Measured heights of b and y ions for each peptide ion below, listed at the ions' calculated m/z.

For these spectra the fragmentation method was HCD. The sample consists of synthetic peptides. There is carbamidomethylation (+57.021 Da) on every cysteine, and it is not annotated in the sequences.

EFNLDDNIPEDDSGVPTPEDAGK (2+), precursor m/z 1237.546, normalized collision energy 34
147.113 (int. 3) y_1+
204.134 (int. 3) y_2+
275.171 (int. 13) y_3+
277.118 (int. 5) b_2+
390.198 (int. 17) y_4+
391.161 (int. 11) b_3+
504.245 (int. 5) b_4+
616.294 (int. 70) y_6+
619.272 (int. 5) b_5+
717.341 (int. 5) y_7+
814.394 (int. 100) y_8+
848.342 (int. 6) b_7+
913.463 (int. 4) y_9+
961.426 (int. 8) b_8+
970.484 (int. 5) y_10+
1057.516 (int. 11) y_11+
1172.543 (int. 5) y_12+
1513.665 (int. 40) y_15+

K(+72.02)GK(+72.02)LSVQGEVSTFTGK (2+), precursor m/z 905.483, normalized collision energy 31
147.113 (int. 24) y_1+
204.134 (int. 6) y_2+
258.145 (int. 4) b_2+
305.182 (int. 10) y_3+
452.250 (int. 8) y_4+
458.261 (int. 100) b_3+
463.235 (int. 3) y_9++
527.264 (int. 10) y_10++
553.298 (int. 8) y_5+
571.345 (int. 15) b_4+
640.330 (int. 14) y_6+
658.377 (int. 3) b_5+
739.398 (int. 25) y_7+
757.445 (int. 4) b_6+
776.914 (int. 4) y_14++
803.920 (int. 2) b_14++
805.425 (int. 2) y_15++
832.430 (int. 2) b_15++
868.441 (int. 5) y_8+
925.463 (int. 53) y_9+
1053.521 (int. 14) y_10+
1152.589 (int. 3) y_11+
1239.622 (int. 42) y_12+
1352.706 (int. 8) y_13+
1358.716 (int. 3) b_12+

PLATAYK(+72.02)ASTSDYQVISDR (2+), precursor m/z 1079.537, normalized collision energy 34
175.119 (int. 74) y_1+
211.144 (int. 64) b_2+
282.181 (int. 61) b_3+
290.146 (int. 4) y_2+
377.178 (int. 24) y_3+
383.229 (int. 24) b_4+
454.266 (int. 23) b_5+
490.262 (int. 25) y_4+
589.330 (int. 17) y_5+
617.329 (int. 8) b_6+
717.389 (int. 4) y_6+
817.445 (int. 8) b_7+
880.452 (int. 60) y_7+
995.479 (int. 12) y_8+
1082.511 (int. 27) y_9+
1183.559 (int. 27) y_10+
1270.591 (int. 66) y_11+
1341.628 (int. 100) y_12+
1541.744 (int. 48) y_13+
1704.807 (int. 36) y_14+
1775.845 (int. 22) y_15+
1876.892 (int. 6) y_16+
1947.929 (int. 10) y_17+

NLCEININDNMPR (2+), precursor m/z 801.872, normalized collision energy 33
175.119 (int. 100) y_1+
228.134 (int. 60) b_2+
272.172 (int. 53) y_2+
388.165 (int. 28) b_3+
517.208 (int. 34) b_4+
517.255 (int. 34) y_4+
632.282 (int. 15) y_5+
746.325 (int. 54) y_6+
859.409 (int. 23) y_7+
973.452 (int. 68) y_8+
1086.536 (int. 31) y_9+
1215.579 (int. 24) y_10+
1375.609 (int. 15) y_11+

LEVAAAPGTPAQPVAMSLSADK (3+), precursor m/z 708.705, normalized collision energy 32
147.113 (int. 10) y_1+
243.134 (int. 60) b_2+
262.140 (int. 11) y_2+
333.177 (int. 3) y_3+
342.202 (int. 16) b_3+
420.209 (int. 13) y_4+
484.277 (int. 15) b_5+
509.766 (int. 13) y_10++
533.293 (int. 7) y_5+
555.314 (int. 18) b_6+
620.325 (int. 8) y_6+
657.840 (int. 22) y_13++
751.365 (int. 15) y_7+
785.401 (int. 13) y_16++
810.436 (int. 13) b_9+
822.403 (int. 36) y_8+
921.471 (int. 10) y_9+
1018.524 (int. 100) y_10+
1106.584 (int. 2) b_12+
1146.582 (int. 6) y_11+
1217.620 (int. 6) y_12+
1314.672 (int. 13) y_13+
1415.720 (int. 2) y_14+
1569.794 (int. 4) y_16+

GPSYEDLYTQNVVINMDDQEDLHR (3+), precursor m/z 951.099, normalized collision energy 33
155.081 (int. 44) b_2+
175.119 (int. 85) y_1+
242.114 (int. 35) b_3+
312.178 (int. 20) y_2+
425.262 (int. 35) y_3+
540.289 (int. 19) y_4+
636.767 (int. 12) y_10++
649.246 (int. 13) b_6+
797.390 (int. 33) y_6+
912.417 (int. 35) y_7+
925.394 (int. 15) b_8+
1027.444 (int. 58) y_8+
1158.484 (int. 30) y_9+
1268.543 (int. 26) b_11+
1272.527 (int. 100) y_10+
1385.611 (int. 73) y_11+
1484.680 (int. 47) y_12+

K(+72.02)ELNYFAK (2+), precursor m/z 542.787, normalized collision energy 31
147.113 (int. 58) y_1+
218.150 (int. 58) y_2+
279.150 (int. 1) b_4++
321.666 (int. 1) y_5++
330.166 (int. 61) b_2+
360.682 (int. 1) b_5++
365.218 (int. 43) y_3+
378.208 (int. 1) y_6++
443.250 (int. 21) b_3+
528.282 (int. 24) y_4+
557.293 (int. 12) b_4+
642.325 (int. 30) y_5+
720.356 (int. 19) b_5+
755.409 (int. 100) y_6+
884.451 (int. 54) y_7+
938.462 (int. 1) b_7+

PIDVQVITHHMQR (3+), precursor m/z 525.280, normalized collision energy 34
175.119 (int. 29) y_1+
211.144 (int. 22) b_2+
286.142 (int. 12) y_4++
303.178 (int. 13) y_2+
326.171 (int. 38) b_3+
354.672 (int. 16) y_5++
405.195 (int. 15) y_6++
425.239 (int. 10) b_4+
434.218 (int. 35) y_3+
461.737 (int. 13) y_7++
511.272 (int. 16) y_8++
553.298 (int. 16) b_5+
571.277 (int. 68) y_4+
575.301 (int. 18) y_9++
624.835 (int. 20) y_10++
652.366 (int. 11) b_6+
682.349 (int. 65) y_11++
708.336 (int. 52) y_5+
738.891 (int. 26) y_12++
765.451 (int. 1) b_7+
809.384 (int. 100) y_6+
922.468 (int. 92) y_7+
1021.536 (int. 50) y_8+
1149.595 (int. 20) y_9+
1248.663 (int. 2) y_10+
1363.690 (int. 1) y_11+

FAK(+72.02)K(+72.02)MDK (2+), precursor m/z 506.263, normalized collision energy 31
147.113 (int. 39) y_1+
219.113 (int. 37) b_2+
262.140 (int. 28) y_2+
297.152 (int. 1) y_4++
375.696 (int. 1) b_5++
393.180 (int. 30) y_3+
397.210 (int. 16) y_5++
419.229 (int. 28) b_3+
432.728 (int. 11) y_6++
593.296 (int. 53) y_4+
619.345 (int. 4) b_4+
750.385 (int. 6) b_5+
793.412 (int. 100) y_5+
864.450 (int. 68) y_6+